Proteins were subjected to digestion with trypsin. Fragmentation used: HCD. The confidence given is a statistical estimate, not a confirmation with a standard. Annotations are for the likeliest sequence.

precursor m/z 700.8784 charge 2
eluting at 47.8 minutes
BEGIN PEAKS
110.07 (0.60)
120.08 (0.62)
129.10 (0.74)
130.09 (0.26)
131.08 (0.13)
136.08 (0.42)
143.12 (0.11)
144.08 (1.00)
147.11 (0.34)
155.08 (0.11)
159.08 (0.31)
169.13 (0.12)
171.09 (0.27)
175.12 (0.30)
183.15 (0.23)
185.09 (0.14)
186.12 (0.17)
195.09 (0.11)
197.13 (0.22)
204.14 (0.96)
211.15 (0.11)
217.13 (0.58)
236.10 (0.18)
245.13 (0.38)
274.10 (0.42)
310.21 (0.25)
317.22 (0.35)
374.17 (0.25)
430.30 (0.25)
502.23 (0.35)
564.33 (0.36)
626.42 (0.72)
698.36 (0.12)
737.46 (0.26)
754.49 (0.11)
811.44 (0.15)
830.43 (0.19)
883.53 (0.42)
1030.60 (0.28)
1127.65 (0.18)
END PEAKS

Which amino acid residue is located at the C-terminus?
The residue is lysine (K).

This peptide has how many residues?
Peptide length = 13 residues.

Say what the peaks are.
y1 +K 147.11; y2 +G 204.14; y3 +I 317.22; y4 +L 430.30; y6 +PV 626.42; y7 +Q 754.49; y8 +E 883.53; y9 +F 1030.60; y10 +P 1127.65; y10++ 564.33; b2 +TG 159.08; b3 +D 274.10; y1-H2O 129.10; y1-NH3 130.09; y2-H2O 186.12; y7-NH3 737.46; a2 131.08; internal-PV-CO 169.13; internal-PV 197.13; internal-PF-CO 217.13; internal-PF 245.13; internal-PVL 310.21; internal-PFE 374.17; internal-PFEQ 502.23; imm F 120.08

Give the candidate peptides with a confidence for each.
TGDPFEQPVLIGK
Estimated confidence: highly likely, 90%
Other candidates: n/a

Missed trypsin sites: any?
There are none.

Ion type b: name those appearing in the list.
b2 and b3.